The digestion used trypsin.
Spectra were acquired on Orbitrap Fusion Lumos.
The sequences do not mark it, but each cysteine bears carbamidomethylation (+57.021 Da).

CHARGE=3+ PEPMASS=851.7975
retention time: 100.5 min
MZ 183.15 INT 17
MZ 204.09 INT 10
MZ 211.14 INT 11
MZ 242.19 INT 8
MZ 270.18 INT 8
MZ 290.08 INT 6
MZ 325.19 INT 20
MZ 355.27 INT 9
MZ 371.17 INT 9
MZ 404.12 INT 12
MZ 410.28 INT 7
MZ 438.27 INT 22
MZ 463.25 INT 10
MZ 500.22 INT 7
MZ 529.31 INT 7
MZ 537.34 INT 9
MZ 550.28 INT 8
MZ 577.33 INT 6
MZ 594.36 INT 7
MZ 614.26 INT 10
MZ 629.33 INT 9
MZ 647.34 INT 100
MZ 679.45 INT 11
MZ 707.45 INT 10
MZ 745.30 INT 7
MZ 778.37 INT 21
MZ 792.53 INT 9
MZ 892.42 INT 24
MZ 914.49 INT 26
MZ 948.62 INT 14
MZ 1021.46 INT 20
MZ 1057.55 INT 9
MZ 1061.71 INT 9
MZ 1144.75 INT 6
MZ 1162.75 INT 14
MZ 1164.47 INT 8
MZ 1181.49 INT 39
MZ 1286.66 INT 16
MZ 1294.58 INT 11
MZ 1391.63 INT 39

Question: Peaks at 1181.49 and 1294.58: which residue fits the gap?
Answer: The step is 113.09; leucine or isoleucine (L/I) has residue mass 113.08 and matches it.

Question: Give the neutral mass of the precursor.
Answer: With 1.00728 as the proton mass, (m/z − 1.00728) × 3 = 2552.371 Da.

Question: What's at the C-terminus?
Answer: K = lysine.

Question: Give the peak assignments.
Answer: y7 647.34, y11 1181.49, y13 1391.63, y9 892.42, int LPIN 438.27, y8 778.37, y10 1021.46, int PIN 325.19, int LP-28 183.15, b11 1162.75, b9 948.62, int CEN 404.12, int LP 211.14, b6 679.45, y12 1294.58, int PLCEN 614.26, y5 463.25, y7-18 629.33, int PINIV 537.34, b3 355.27, int PLC 371.17, b7 792.53, b10 1061.71, y6 550.28, b2 242.19, y11-17 1164.47, int IVG 270.18, int PLCENM 745.30, int PINIVG 594.36, int CE 290.08, b11-18 1144.75

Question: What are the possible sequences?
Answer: LKLPINIVGLTPLCENMPSGSATK
Estimated probability: 99%

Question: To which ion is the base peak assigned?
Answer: The signal at m/z 647.34 is annotated y7: the last 7 residues (PSGSATK), charge 1+.

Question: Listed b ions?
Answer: b2, b3, b6, b7, b9, b10 and b11.

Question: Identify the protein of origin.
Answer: Cytosol aminopeptidase (g.16878, A0A1B6FFC7, Cuerna arida), residues 333 to 356.